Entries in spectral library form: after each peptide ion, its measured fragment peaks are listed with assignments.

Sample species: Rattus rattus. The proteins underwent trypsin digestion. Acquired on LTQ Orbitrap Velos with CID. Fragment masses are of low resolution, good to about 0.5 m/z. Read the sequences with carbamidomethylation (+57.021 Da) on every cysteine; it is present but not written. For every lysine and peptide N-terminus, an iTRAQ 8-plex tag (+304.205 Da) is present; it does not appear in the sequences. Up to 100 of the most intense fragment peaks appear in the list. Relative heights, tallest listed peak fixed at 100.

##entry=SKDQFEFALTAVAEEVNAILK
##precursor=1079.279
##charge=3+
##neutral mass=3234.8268
395.88: 11.0; 451.34: 30.5 <y1>; 452.44: 10.7 <y1 isotope>
488.88: 7.2; 504.30: 8.5; 508.92: 12.5
564.53: 24.7 <y2>; 582.39: 7.1; 600.29: 7.2
619.61: 7.4; 655.46: 8.0; 661.47: 8.5
677.62: 17.5 <y3>; 692.46: 7.1; 748.14: 7.5
758.39: 8.5; 774.48: 12.1; 781.40: 24.2 <y12++ or b8++>
782.06: 10.0; 808.69: 7.8; 837.89: 37.7 <y13++ or b9++>
862.66: 70.7 <y5>; 873.48: 7.1 <y14++>; 879.54: 45.8 <b10-H2O++>
889.56: 10.3; 906.69: 8.2; 915.45: 47.5 <b11-H2O++ or b11-NH3++>
917.63: 8.7; 922.60: 7.6 <b3-NH3>; 924.09: 8.5 <b11++>
924.73: 11.1; 925.70: 23.2; 932.70: 11.2
934.84: 7.2; 950.21: 10.1; 961.61: 24.5 <y6>
973.79: 15.7 <b12++>; 975.11: 13.7; 992.75: 24.0
1000.64: 8.9; 1009.55: 17.6 <b13++>; 1010.36: 10.0
1023.00: 12.2; 1036.47: 9.4; 1052.04: 10.6
1086.80: 8.1; 1090.78: 15.7 <y7>; 1091.76: 12.8 <y7 isotope>
1123.06: 11.6; 1136.44: 8.1; 1138.28: 21.2 <b15++>
1174.29: 19.1; 1186.62: 7.2; 1188.03: 48.5 <b16++>
1205.70: 7.4; 1219.90: 22.7 <y8>; 1220.70: 15.1
1222.05: 12.7; 1244.86: 33.3 <b17++>; 1254.78: 8.0
1259.13: 11.0; 1272.76: 16.6 <y9-H2O>; 1273.54: 14.6
1279.30: 7.0; 1280.75: 20.0; 1290.21: 28.4
1291.17: 16.0; 1291.97: 13.3; 1300.50: 19.9
1319.93: 15.2; 1333.77: 14.1; 1337.12: 45.8 <b19++>
1343.80: 13.7 <b6>; 1367.31: 20.9; 1375.10: 7.8
1393.04: 21.2; 1393.88: 58.1; 1395.25: 7.7
1397.62: 10.7; 1409.80: 7.6; 1410.86: 7.6
1450.38: 12.9; 1460.91: 14.5 <y11>; 1466.85: 51.9
1500.93: 19.5; 1502.64: 9.0; 1508.17: 29.5
1509.69: 100.0; 1510.71: 21.9; 1513.52: 9.6
1537.11: 7.4; 1538.06: 12.0; 1670.04: 8.5
1681.37: 7.5; 1714.86: 8.3; 1729.23: 7.1 <y14-NH3>
1745.45: 10.5; 1767.58: 8.3; 1779.18: 12.4
1978.24: 8.7
$$$$
Estimated probability: 99%

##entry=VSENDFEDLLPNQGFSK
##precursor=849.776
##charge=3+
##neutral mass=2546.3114
340.32: 4.2; 404.38: 18.7 <b1>; 451.40: 7.5 <y1>
452.36: 5.0; 491.37: 1.9 <b2>; 499.13: 1.7
523.67: 1.8; 532.57: 7.1; 533.41: 2.5
538.36: 16.5 <y2>; 539.35: 2.7 <y2 isotope>; 541.46: 74.6 <y7++>
542.36: 5.5; 544.25: 2.7; 551.36: 2.2
563.54: 4.2; 598.07: 13.0 <y8++>; 612.01: 3.4
620.99: 31.8 <b8++>; 622.03: 3.3; 631.36: 2.3
663.50: 2.3; 668.61: 1.8; 677.54: 30.8 <b9++>
678.43: 3.0; 680.54: 2.4; 685.50: 7.2 <y3>
686.58: 2.5 <y3 isotope>; 701.50: 1.8; 704.60: 1.9
722.47: 2.0; 733.85: 5.0; 734.55: 8.2 <b4>
736.48: 1.7; 737.52: 7.3; 741.74: 2.6
742.53: 21.2 <y4>; 743.51: 6.8 <y4 isotope>; 750.51: 2.0
808.73: 2.0; 817.78: 1.9; 818.73: 1.7
819.54: 2.7; 820.40: 2.8; 822.59: 5.9
853.56: 2.8 <y5-NH3>; 861.58: 1.7; 863.53: 3.8
870.60: 5.2 <y5>; 871.63: 1.7 <y5 isotope>; 899.52: 1.9
903.73: 13.2 <b13++>; 904.67: 2.3; 932.26: 9.7 <b14++>
933.26: 3.1; 936.55: 2.6; 950.55: 3.0
951.56: 1.8; 984.55: 3.7 <y6>; 985.71: 1.9 <y6 isotope>
996.59: 8.1 <b6>; 997.57: 2.7 <b6 isotope>; 1005.63: 2.7 <b15++>
1018.67: 3.1; 1028.83: 2.3; 1031.01: 2.0
1049.22: 3.3; 1063.68: 4.0; 1064.64: 8.1 <y7-NH3>
1065.65: 3.2 <y7-NH3 isotope>; 1080.50: 5.2; 1081.65: 100.0 <y7>
1082.63: 48.7 <y7 isotope>; 1083.64: 8.6; 1115.76: 2.3
1118.31: 3.5; 1122.29: 10.8; 1123.30: 4.4
1125.58: 3.9 <b7>; 1147.53: 1.7; 1164.88: 3.6
1165.73: 4.0; 1194.64: 4.5; 1195.66: 2.6
1239.76: 2.2; 1240.57: 36.6 <b8>; 1241.54: 20.5 <b8 isotope>
1242.57: 4.7; 1246.65: 1.7; 1248.89: 2.2
1353.58: 13.6 <b9>; 1354.64: 9.0 <b9 isotope>; 1355.70: 2.2
1393.75: 3.2; 1394.74: 2.4; 1448.66: 2.1
1466.01: 2.6; 1466.72: 42.5 <b10>; 1467.70: 33.1 <b10 isotope>
1468.73: 8.8
$$$$
Estimated probability: 99%

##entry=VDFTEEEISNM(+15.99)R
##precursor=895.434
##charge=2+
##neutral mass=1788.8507
376.35: 1.2; 404.38: 7.1 <b1>; 459.31: 1.6
518.34: 1.0; 519.32: 16.2 <b2>; 520.36: 1.6 <b2 isotope>
572.30: 3.1; 636.40: 1.5 <y5>; 638.40: 1.0
666.44: 2.4 <b3>; 673.48: 1.1; 701.47: 1.9
749.53: 1.1; 765.45: 2.0; 767.53: 1.3
828.69: 1.0; 830.57: 4.8; 831.52: 4.0
841.77: 1.5; 851.54: 1.3; 852.53: 1.4
854.80: 8.7; 855.55: 1.9; 863.71: 100.0
864.52: 2.0; 937.62: 1.2; 938.57: 1.2
959.64: 1.4; 1023.52: 1.3; 1025.62: 2.8 <b6>
1060.56: 2.3; 1061.55: 1.2; 1124.52: 2.4 <y9>
1125.65: 1.1 <y9 isotope>; 1154.63: 3.9 <b7>; 1155.71: 2.2 <b7 isotope>
1207.59: 9.7; 1208.59: 5.9; 1267.72: 2.4 <b8>
1271.63: 8.0 <y10>; 1272.60: 3.9 <y10 isotope>; 1305.56: 1.1
1322.61: 7.6; 1323.62: 4.8; 1386.59: 6.2 <y11>
1387.59: 3.5 <y11 isotope>; 1421.64: 6.3; 1422.65: 4.1
1468.72: 1.2; 1485.69: 5.3; 1486.67: 3.4
1507.64: 1.6; 1508.70: 1.2; 1571.76: 1.3
$$$$
Estimated probability: 99%

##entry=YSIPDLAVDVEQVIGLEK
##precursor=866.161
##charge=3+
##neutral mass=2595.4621
344.26: 3.1; 358.41: 4.3; 450.51: 3.3
451.39: 31.4 <y1>; 452.43: 3.8 <y1 isotope>; 468.36: 12.5 <b1>
472.11: 4.4; 497.45: 3.4; 532.50: 5.9
533.37: 4.2; 537.28: 3.2; 555.29: 5.1
562.37: 13.8 <y2-H2O>; 579.48: 3.5; 580.43: 44.0 <y2>
581.40: 6.7 <y2 isotope>; 582.37: 6.4; 611.43: 8.0
639.69: 8.5 <b9++>; 640.43: 4.9; 643.52: 3.2
645.48: 3.0; 650.51: 10.9 <b3-H2O>; 651.47: 3.6 <b3-H2O isotope>
657.51: 3.8; 667.47: 3.7; 668.48: 52.6 <b3>
669.57: 8.8 <b3 isotope>; 689.59: 16.6 <b10++>; 693.61: 22.1 <y3>
694.60: 6.7 <y3 isotope>; 702.04: 3.1; 710.50: 3.9
732.53: 5.8 <y4-H2O>; 749.43: 4.0; 750.56: 100.0 <y4>
751.66: 26.6 <y4 isotope>; 753.83: 11.6 <b11++>; 754.73: 5.7
772.20: 3.5; 793.20: 3.8; 802.76: 8.4 <y12++>
809.25: 4.1; 818.34: 15.1 <b12++>; 819.06: 3.3
830.30: 5.2; 838.33: 3.3; 839.56: 5.3
840.47: 3.5; 868.67: 10.5; 880.55: 6.0 <b5>
881.64: 3.0 <b5 isotope>; 911.88: 3.8; 915.47: 10.5
916.30: 3.4; 923.97: 9.7 <b14++>; 924.77: 14.8
952.86: 33.8 <b15++>; 953.75: 5.9; 962.80: 9.5 <y6>
963.87: 4.8 <y6 isotope>; 967.56: 8.3; 968.51: 6.0
969.61: 3.2; 993.74: 14.1 <b6>; 994.70: 7.2 <b6 isotope>
1009.29: 21.2 <b16++>; 1017.88: 2.9; 1048.73: 3.8
1060.68: 3.7; 1064.72: 20.5 <b7>; 1065.77: 6.7 <b7 isotope>
1066.70: 6.6; 1073.80: 5.5; 1090.97: 4.7
1091.95: 3.2; 1100.72: 3.2; 1113.46: 3.2
1146.91: 36.3; 1147.69: 10.9; 1163.76: 24.7 <b8>
1164.77: 11.6 <b8 isotope>; 1179.53: 3.2; 1180.56: 4.1
1188.96: 16.3; 1189.99: 19.5; 1190.86: 4.4
1211.22: 3.3; 1219.94: 4.8 <y8>; 1236.75: 3.1
1237.51: 3.2; 1257.44: 4.3; 1278.71: 8.9 <b9>
1279.79: 6.2 <b9 isotope>; 1377.80: 9.4 <b10>; 1378.78: 9.4 <b10 isotope>
1506.92: 3.1 <b11>; 1507.97: 3.2 <b11 isotope>; 1734.10: 4.9 <b13>
1848.08: 3.2
$$$$
Estimated probability: 99%

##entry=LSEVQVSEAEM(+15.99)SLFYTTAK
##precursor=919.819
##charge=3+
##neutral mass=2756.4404
348.32: 5.9; 417.37: 9.9; 418.38: 22.4 <b1>
451.38: 64.0 <y1>; 452.39: 10.5 <y1 isotope>; 522.40: 62.4 <y2>
523.47: 10.5 <y2 isotope>; 564.24: 8.8; 616.31: 6.0
622.78: 6.3; 623.51: 44.6 <y3>; 624.56: 18.6
633.28: 11.7; 634.43: 14.9 <b3>; 688.73: 28.0
689.57: 9.9; 724.56: 83.2 <y4>; 725.56: 23.1 <y4 isotope>
733.55: 30.7 <b4>; 746.63: 7.8; 753.69: 6.7 <b11-H2O++>
762.73: 11.8 <b11++>; 788.11: 7.6; 792.60: 5.9
797.21: 70.5 <b12-H2O++>; 798.18: 13.5; 806.15: 25.6 <b12++>
807.17: 8.0; 821.62: 5.6; 824.25: 6.0
839.73: 5.8; 841.44: 5.9; 844.70: 10.1
848.80: 7.5; 851.61: 7.9; 853.74: 74.9 <b13-H2O++>
854.56: 18.1; 861.59: 31.1 <b5>; 862.78: 28.2
863.55: 7.4; 869.70: 17.5 <y5-H2O>; 887.02: 16.1
887.64: 100.0 <y5>; 888.62: 32.3 <y5 isotope>; 890.45: 5.8
892.59: 6.0; 927.35: 6.6; 936.33: 72.0 <b14++>
937.19: 24.4; 959.60: 11.9; 960.67: 97.4 <b6>
961.66: 34.4 <b6 isotope>; 962.69: 6.6; 1008.32: 6.0
1016.75: 16.9 <y6-H2O>; 1017.83: 59.0 <b15++>; 1018.61: 13.0
1034.70: 84.4 <y6>; 1035.70: 38.5 <y6 isotope>; 1036.68: 7.7
1045.77: 6.3; 1047.77: 15.8 <b7>; 1048.69: 6.0 <b7 isotope>
1059.74: 16.2; 1068.29: 25.1 <b16++>; 1069.20: 10.1
1074.54: 6.7; 1091.65: 7.0; 1100.91: 30.5
1101.83: 9.9; 1106.45: 6.7; 1109.89: 53.3 <b17-H2O++>
1110.65: 25.3; 1136.40: 12.2; 1145.41: 84.9 <b18-H2O++>
1146.22: 26.7; 1147.71: 11.0 <y7>; 1154.65: 6.2
1158.67: 6.3 <b8-H2O>; 1171.33: 6.5; 1175.56: 7.5
1176.69: 31.6 <b8>; 1177.65: 17.8 <b8 isotope>; 1178.68: 6.2
1227.43: 48.2; 1228.18: 27.3; 1234.74: 8.4 <y8>
1247.71: 19.8 <b9>; 1248.75: 13.5 <b9 isotope>; 1258.95: 7.1
1268.97: 7.2; 1269.99: 25.3; 1270.91: 24.5
1376.73: 21.9 <b10>; 1377.70: 13.7 <b10 isotope>; 1523.86: 6.3 <b11>
1524.79: 5.8 <b11 isotope>; 1723.91: 12.4 <b13>; 1724.87: 8.4 <b13 isotope>
1870.91: 8.0 <b14>
$$$$
Estimated probability: 99%

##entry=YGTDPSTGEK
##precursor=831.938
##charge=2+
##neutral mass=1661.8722
305.33: 1.9; 373.38: 1.5; 420.30: 2.6
440.32: 4.8 <a1>; 450.41: 1.8; 451.37: 12.3 <y1>
467.35: 1.6; 468.35: 14.9 <b1>; 469.37: 1.6 <b1 isotope>
516.30: 1.9; 525.29: 3.3 <b2>; 534.33: 2.4
549.19: 1.5; 580.41: 1.7; 582.33: 1.8
608.42: 2.2 <b3-H2O>; 618.48: 2.2; 626.49: 3.3 <b3>
637.47: 4.1 <y3>; 644.55: 1.7; 664.38: 4.3
668.39: 1.6; 689.50: 1.5; 690.56: 1.6
697.41: 1.7; 702.57: 2.1; 704.27: 2.9
705.42: 2.3; 707.50: 1.6; 713.73: 1.6
720.54: 2.5 <y4-H2O>; 721.58: 1.5 <y4-H2O isotope>; 722.49: 3.3
723.48: 6.1 <b4-H2O>; 724.47: 1.6 <b4-H2O isotope>; 727.61: 1.6
728.55: 1.5; 738.40: 3.6 <y4>; 739.46: 1.6 <y4 isotope>
740.55: 8.4; 741.46: 100.0 <b4>; 742.47: 21.2 <b4 isotope>
749.77: 1.7; 751.65: 1.5; 772.65: 2.2
773.60: 1.9; 774.67: 1.8; 778.70: 2.2
781.75: 1.6; 782.57: 2.5; 790.70: 6.0
791.66: 2.3; 795.72: 2.1; 798.86: 12.1
799.64: 36.9; 800.66: 3.1; 904.57: 5.4 <y6-H2O>
907.54: 2.0 <b6-H2O>; 921.67: 7.1; 922.61: 94.5 <y6>
923.59: 31.4 <y6 isotope>; 954.63: 1.7; 998.76: 2.2
1008.68: 1.9; 1019.65: 1.5; 1037.62: 3.3 <y7>
1138.60: 2.9 <y8>; 1139.77: 1.5 <y8 isotope>; 1194.64: 2.1 <b9-H2O>
1195.64: 10.3 <y9>; 1196.73: 5.0 <y9 isotope>; 1211.68: 4.4
1212.61: 6.7 <b9>; 1213.69: 4.1 <b9 isotope>; 1229.63: 2.4
1230.70: 2.6; 1242.76: 1.6; 1292.78: 1.5
1293.73: 2.3; 1339.73: 1.5; 1340.71: 3.5
1341.76: 1.6; 1356.67: 2.6; 1357.74: 10.2
1358.69: 31.7; 1359.65: 14.5; 1379.72: 1.7
1440.70: 2.1; 1441.68: 3.4; 1442.79: 4.6
1443.70: 4.5; 1444.70: 8.4; 1445.58: 4.1
1498.83: 2.2; 1499.87: 1.9; 1500.73: 2.1
1501.75: 2.0; 1516.82: 2.2; 1517.76: 2.4
1518.80: 2.4
$$$$
Estimated probability: 99%